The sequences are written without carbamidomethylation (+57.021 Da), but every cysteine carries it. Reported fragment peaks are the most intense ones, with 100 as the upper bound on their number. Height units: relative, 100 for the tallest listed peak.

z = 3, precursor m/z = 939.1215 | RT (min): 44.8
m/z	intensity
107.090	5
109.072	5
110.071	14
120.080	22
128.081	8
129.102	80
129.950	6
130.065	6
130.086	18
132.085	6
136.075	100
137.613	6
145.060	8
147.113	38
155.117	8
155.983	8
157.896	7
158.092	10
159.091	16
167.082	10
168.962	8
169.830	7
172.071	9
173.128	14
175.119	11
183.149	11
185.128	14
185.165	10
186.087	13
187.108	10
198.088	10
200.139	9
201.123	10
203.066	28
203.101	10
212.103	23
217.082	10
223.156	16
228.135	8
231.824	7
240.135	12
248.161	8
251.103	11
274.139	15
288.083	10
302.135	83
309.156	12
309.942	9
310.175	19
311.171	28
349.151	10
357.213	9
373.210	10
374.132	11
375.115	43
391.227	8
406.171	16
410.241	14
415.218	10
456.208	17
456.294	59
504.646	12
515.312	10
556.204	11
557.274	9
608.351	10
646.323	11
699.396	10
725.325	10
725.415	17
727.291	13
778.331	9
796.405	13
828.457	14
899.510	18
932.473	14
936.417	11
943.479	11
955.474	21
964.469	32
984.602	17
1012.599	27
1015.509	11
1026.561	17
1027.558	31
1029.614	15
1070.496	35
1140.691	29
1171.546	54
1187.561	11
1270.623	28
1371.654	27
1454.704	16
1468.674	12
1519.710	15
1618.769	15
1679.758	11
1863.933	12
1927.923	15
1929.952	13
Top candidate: SDVLGTTDVPNVVM(+15.99)TVTDDDSKTVYK (very likely, 90%)
Formula: C119H195N29O47S; Precursor mass error: -1.9 ppm; Share of listed intensity explained: 43%; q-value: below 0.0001; Neutral mass: 2814.343 Da; Residues the ladder does not order: S1-D2, G5-V9, P10-M14, S21-V24
Ion assignments:
129.102  y1-H2O
130.086  y1-NH3
136.075  Y immonium
147.113  y1
203.066  b2
274.139  a3
302.135  b3
310.175  y2
311.171  int(VPN)
373.210  int(LGTT)
410.241  int(VPNV)
415.218  b4
557.274  int(PNVVM(+15.99))
725.415  y6
932.473  y17-CH4SO(2+)
955.474  y8
964.469  y17(2+)
1070.496  y9
1171.546  y10
1270.623  y11
1371.654  y12
1454.704  y13-CH4SO
1863.933  y17-CH4SO
1927.923  y17

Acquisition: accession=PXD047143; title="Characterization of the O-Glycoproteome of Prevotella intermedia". Sample source (organism): Prevotella intermedia ATCC 25611 = DSM 20706. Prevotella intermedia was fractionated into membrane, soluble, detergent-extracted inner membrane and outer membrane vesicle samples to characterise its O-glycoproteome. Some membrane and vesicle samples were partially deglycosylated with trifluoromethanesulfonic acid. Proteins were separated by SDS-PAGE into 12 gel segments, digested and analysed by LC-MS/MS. Sample details: strain: ATCC 25611. Protease: trypsin. MS used: Orbitrap Fusion Lumos.